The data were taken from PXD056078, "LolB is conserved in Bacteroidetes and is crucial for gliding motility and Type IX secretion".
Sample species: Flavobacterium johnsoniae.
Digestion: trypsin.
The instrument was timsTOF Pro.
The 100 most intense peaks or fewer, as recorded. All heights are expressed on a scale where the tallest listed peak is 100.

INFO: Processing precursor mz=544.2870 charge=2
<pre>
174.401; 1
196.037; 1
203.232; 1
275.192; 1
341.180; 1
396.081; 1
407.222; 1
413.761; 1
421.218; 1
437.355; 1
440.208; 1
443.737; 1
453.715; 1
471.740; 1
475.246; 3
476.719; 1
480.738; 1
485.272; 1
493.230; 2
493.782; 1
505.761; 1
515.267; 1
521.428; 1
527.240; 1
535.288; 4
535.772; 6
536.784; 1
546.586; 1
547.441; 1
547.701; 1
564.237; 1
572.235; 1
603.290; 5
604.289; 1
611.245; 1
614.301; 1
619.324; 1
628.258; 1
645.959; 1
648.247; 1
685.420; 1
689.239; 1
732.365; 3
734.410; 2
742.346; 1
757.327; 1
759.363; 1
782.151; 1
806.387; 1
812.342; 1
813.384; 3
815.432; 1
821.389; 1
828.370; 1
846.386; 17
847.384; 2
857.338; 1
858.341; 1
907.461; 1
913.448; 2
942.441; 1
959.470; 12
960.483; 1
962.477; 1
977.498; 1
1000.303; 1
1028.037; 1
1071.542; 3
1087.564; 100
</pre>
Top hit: KLNEQYHR [0.99]
Chemical formula: C47H74N16O14; Precursor mass error: +2.2 ppm; Bonds covered: 5 of 7
Fragment assignments: 1087.564 (precursor), 846.386 (y6), 959.470 (y7), 535.772 (precursor-NH3++), 603.290 (y4), 535.288 (precursor-H2O++), 475.246 (y3), 847.384 (y6 isotope), 913.448 (b7), 828.370 (y6-H2O), 485.272 (b4), 759.363 (b6-NH3), 942.441 (y7-NH3), 604.289 (y4 isotope)